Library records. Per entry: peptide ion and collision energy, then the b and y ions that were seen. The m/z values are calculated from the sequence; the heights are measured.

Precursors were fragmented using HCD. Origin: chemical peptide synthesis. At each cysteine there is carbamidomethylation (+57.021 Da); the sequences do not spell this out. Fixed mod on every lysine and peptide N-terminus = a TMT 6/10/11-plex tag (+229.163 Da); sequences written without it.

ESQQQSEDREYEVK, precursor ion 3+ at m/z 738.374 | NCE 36
359.213 26.7 b1
376.276 41.7 y1
446.245 10.0 b2
475.344 36.7 y2
526.801 100.0 y6(2+)
574.303 18.3 b3
584.314 53.3 y7(2+)
604.387 21.7 y3
648.835 1.7 y8(2+)
659.315 20.0 b9(2+)
692.351 8.3 y9(2+)
702.362 20.0 b4
723.837 13.3 b10(2+)
756.381 8.3 y10(2+)
767.450 30.0 y4
805.368 5.0 b11(2+)
820.410 10.0 y11(2+)
830.421 18.3 b5
869.890 43.3 b12(2+)
884.439 6.7 y12(2+)
896.493 21.7 y5
917.453 8.3 b6
919.424 20.0 b13(2+)
927.955 45.0 y13(2+)
1046.495 20.0 b7
1052.594 3.3 y6
1161.522 30.0 b8

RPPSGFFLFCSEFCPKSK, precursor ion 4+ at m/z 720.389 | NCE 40
193.639 2.0 b1(2+)
362.719 9.0 b5(2+)
376.276 63.0 y1
386.271 27.0 b1
410.786 3.0 y3(2+)
436.253 24.0 b6(2+)
459.313 54.0 y4(2+)
463.308 35.0 y2
509.787 67.0 b7(2+)
539.328 31.0 y5(2+)
566.329 63.0 b8(2+)
612.862 36.0 y6(2+)
639.863 34.0 b9(2+)
677.384 23.0 y7(2+)
720.900 100.0 y8(2+)
724.430 6.0 b5
763.395 8.0 b11(2+)
800.915 39.0 y9(2+)
820.566 3.0 y3
827.916 22.0 b12(2+)
831.762 3.0 y17(3+)
871.499 22.0 b6
874.449 36.0 y10(2+)
901.450 7.0 b13(2+)
917.618 33.0 y4
930.991 5.0 y11(2+)
1018.567 27.0 b7
1077.649 16.0 y5
1131.651 19.0 b8
1224.718 5.0 y6
1278.720 6.0 b9
1654.825 4.0 b12

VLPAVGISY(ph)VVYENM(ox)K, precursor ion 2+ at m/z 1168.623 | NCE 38
329.239 100.0 b1
376.276 18.0 y1
442.323 89.0 b2
523.311 2.0 y2
539.375 4.0 b3
610.413 23.0 b4
637.354 6.0 y3
709.481 14.0 b5
766.397 2.0 y4
879.586 6.0 b7
929.460 6.0 y5
966.619 2.0 b8
1028.528 3.0 y6
1127.597 1.0 y7
1209.648 2.0 b9
1308.717 2.0 b10
1407.785 2.0 b11
1457.658 1.0 y9
1627.764 1.0 y11
1813.934 1.0 b14

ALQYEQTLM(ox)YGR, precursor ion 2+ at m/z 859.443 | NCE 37
175.119 31.0 y1
232.140 14.0 y2
301.207 100.0 b1
395.204 21.0 y3
414.291 56.0 b2
542.239 2.0 y4
542.350 73.0 b3
655.323 1.0 y5
705.413 39.0 b4
756.371 2.0 y6
834.456 56.0 b5
884.429 3.0 y7
962.514 34.0 b6
1013.472 2.0 y8
1063.562 32.0 b7
1176.646 16.0 b8
1304.594 3.0 y10
1323.682 2.0 b9
1417.678 2.0 y11
1543.766 1.0 b11

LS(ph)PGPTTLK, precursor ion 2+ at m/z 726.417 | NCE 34
343.254 42.0 b1
376.276 61.0 y1
489.360 19.0 y2
510.253 16.0 b2
590.407 18.0 y3
664.327 6.0 b4
691.455 5.0 y4
788.508 30.0 y5
845.529 15.0 y6
942.582 100.0 y7

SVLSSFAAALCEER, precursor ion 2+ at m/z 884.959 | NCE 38
175.119 76.0 y1
304.162 55.0 y2
317.202 100.0 b1
416.271 89.0 b2
433.204 9.0 y3
529.355 57.0 b3
593.235 11.0 y4
616.387 30.0 b4
703.419 27.0 b5
706.319 10.0 y5
777.356 12.0 y6
848.393 15.0 y7
850.487 21.0 b6
919.430 21.0 y8
921.524 30.0 b7
992.561 31.0 b8
1063.599 29.0 b9
1066.499 13.0 y9
1153.531 21.0 y10
1176.683 8.0 b10
1240.563 39.0 y11
1336.713 2.0 b11
1353.647 29.0 y12
1452.715 14.0 y13
1465.756 2.0 b12
1594.798 6.0 b13

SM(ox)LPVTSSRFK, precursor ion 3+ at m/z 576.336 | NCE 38
262.176 2.7 y2(2+)
317.202 21.9 b1
340.226 9.6 y3(2+)
376.276 46.6 y1
383.742 13.7 y4(2+)
427.258 26.0 y5(2+)
464.238 20.5 b2
477.782 4.1 y6(2+)
523.344 69.9 y2
527.316 97.3 y7(2+)
575.843 100.0 y8(2+)
577.322 47.9 b3
632.385 31.5 y9(2+)
705.902 2.7 y10(2+)
766.477 2.7 y4
773.443 9.6 b5
853.509 5.5 y5
874.491 2.7 b6
954.557 6.8 y6
1150.678 17.8 y8
1351.724 4.1 b10

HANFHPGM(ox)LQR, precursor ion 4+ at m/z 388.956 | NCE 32
175.119 39.4 y1
184.118 32.8 b1(2+)
208.634 1.6 y3(2+)
219.637 4.9 b2(2+)
276.658 52.4 b3(2+)
279.484 8.2 b5(3+)
303.178 27.9 y2
311.835 4.9 b6(3+)
330.842 19.7 b7(3+)
350.192 14.8 b4(2+)
359.189 36.1 y6(2+)
367.229 67.2 b1
379.854 3.3 b8(3+)
416.262 36.1 y3
418.722 37.7 b5(2+)
427.719 4.9 y7(2+)
438.266 19.7 b2
495.759 9.8 b7(2+)
552.309 83.6 b3
563.297 9.8 y4
620.318 41.0 y5
699.378 100.0 b4
717.371 26.2 y6
836.436 8.2 b5

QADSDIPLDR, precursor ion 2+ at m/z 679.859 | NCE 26
175.119 49.0 y1
290.146 2.0 y2
358.229 14.0 b1
429.266 6.0 b2
500.283 14.0 y4
544.293 35.0 b3
613.367 94.0 y5
631.325 2.0 b4
746.352 100.0 b5
815.426 25.0 y7
859.436 28.0 b6
930.453 4.0 y8
1001.490 9.0 y9
1069.573 2.0 b8
1184.600 22.0 b9

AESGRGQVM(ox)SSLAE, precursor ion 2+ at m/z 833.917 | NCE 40
148.060 72.7 y1
219.098 100.0 y2
301.207 86.4 b1
332.182 13.6 y3
430.250 100.0 b2
458.246 54.5 b7(2+)
507.780 50.0 b8(2+)
517.282 27.3 b3
574.303 31.8 b4
581.298 18.2 b9(2+)
624.814 13.6 b10(2+)
668.330 90.9 b11(2+)
724.872 31.8 b12(2+)
730.405 22.7 b5
760.390 13.6 b13(2+)
787.426 40.9 b6
915.485 18.2 b7

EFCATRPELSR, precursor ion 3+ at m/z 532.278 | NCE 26
175.119 54.0 y1
262.151 5.0 y2
301.169 17.0 y5(2+)
359.213 15.0 b1
375.235 29.0 y3
429.743 4.0 y7(2+)
465.262 5.0 y8(2+)
497.753 69.0 b6(2+)
504.278 6.0 y4
506.281 18.0 b2
546.279 6.0 b7(2+)
601.330 100.0 y5
610.800 69.0 b8(2+)
618.811 29.0 y10(2+)
666.312 22.0 b3
667.342 37.0 b9(2+)
710.858 67.0 b10(2+)
737.349 25.0 b4
838.397 7.0 b5

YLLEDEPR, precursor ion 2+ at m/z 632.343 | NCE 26
175.119 4.0 y1
272.172 100.0 y2
393.234 8.0 b1
401.214 37.0 y3
506.318 7.0 b2
516.241 8.0 y4
619.402 6.0 b3
645.284 2.0 y5
748.444 10.0 b4
758.368 4.0 y6
863.471 48.0 b5
871.452 5.0 y7
992.514 61.0 b6
1089.567 1.0 b7

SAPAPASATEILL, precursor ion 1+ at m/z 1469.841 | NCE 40
317.202 87.0 b1
388.239 100.0 b2
485.292 26.0 b3
556.329 51.0 b4
653.382 3.0 b5
724.419 10.0 b6
811.451 11.0 b7
882.488 7.0 b8
983.536 4.0 b9
1112.578 4.0 b10